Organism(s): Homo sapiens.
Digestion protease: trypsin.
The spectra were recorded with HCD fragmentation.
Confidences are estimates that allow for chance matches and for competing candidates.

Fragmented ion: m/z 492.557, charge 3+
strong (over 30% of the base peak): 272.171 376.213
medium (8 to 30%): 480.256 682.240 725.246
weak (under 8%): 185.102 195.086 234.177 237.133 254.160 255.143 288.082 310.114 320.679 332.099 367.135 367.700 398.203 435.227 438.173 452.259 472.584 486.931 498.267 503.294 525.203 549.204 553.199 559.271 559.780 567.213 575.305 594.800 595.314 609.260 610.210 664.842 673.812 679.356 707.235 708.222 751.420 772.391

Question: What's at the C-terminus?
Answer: That is arginine (R).

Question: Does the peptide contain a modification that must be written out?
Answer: Yes, it has carbamylation on the N-terminus.

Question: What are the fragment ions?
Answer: 272.171: y2 +PR, 498.267: y4 +PE, 751.420: y6 +PR, 376.213: y6++, 594.800: y11++, 288.082: b2 +[Carbamyl]-DE, 553.199: b5 +AGH, 725.246: b7 +GD, 254.160: y2-H2O, 255.143: y2-NH3, 480.256: y4-H2O, 367.700: y6-NH3++, 707.235: b7-H2O, 525.203: a5, 195.086: int. GH, 310.114: int. HGD, 367.135: int. GHGD

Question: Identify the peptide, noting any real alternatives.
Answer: [Carbamyl]-DEAGHGDPRPEPR (prob. 0.99)